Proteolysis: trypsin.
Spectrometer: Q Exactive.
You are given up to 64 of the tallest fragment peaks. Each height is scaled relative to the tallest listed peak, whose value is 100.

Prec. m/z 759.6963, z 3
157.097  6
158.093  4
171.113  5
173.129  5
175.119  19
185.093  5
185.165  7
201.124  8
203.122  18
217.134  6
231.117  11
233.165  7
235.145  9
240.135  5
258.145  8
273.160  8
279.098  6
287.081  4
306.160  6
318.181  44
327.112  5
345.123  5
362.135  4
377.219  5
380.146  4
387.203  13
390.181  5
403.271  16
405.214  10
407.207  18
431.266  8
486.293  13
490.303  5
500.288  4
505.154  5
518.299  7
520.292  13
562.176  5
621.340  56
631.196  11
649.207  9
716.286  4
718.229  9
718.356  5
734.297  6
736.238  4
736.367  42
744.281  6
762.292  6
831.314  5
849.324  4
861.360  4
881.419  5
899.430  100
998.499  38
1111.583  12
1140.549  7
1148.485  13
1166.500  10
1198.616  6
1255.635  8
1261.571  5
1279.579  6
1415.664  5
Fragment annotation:
y1+ +R 175.12
y2+ +M 306.16
y3+ +T 407.21
y4+ +L 520.29
y5+ +T 621.34
y6+ +D 736.37
y7+ +Y 899.43
y8+ +V 998.50
y9+ +L 1111.58
y10+ +S 1198.62
y11+ +G 1255.64
y12+ +C(cam) 1415.66
b2+ +LG 171.11
b3+ +F 318.18
b4+ +I 431.27
b5+ +S 518.30
b11+ 1166.50
b12+ +L 1279.58
y1-NH3+ 158.09
y3-NH3+ 390.18
y6-H2O+ 718.36
y7-H2O+ 881.42
b5-H2O+ 500.29
b11-H2O+ 1148.49
b12-H2O+ 1261.57
a4+ 403.27
a5+ 490.30
int. SP-CO 157.10
int. IS-CO 173.13
int. SP 185.09
int. IS 201.12
int. GSL-H2O 240.14
int. GSL 258.15
int. YD 279.10
int. PSC(cam)-H2O 327.11
int. PSC(cam) 345.12
int. YDT-H2O 362.14
int. YDT 380.15
int. GFIS 405.21
int. PSC(cam)C(cam) 505.15
int. PSC(cam)C(cam)G 562.18
int. PSC(cam)C(cam)GS 649.21
Sequence: LGFISPSC(cam)C(cam)GSLVYDTLTMR (confidence 99%)
Calculated mass: 2276.0639 Da
Intensity explained: 77%
Bonds covered: 16 of 19
Order taken from the database: L1-G2, P6-C8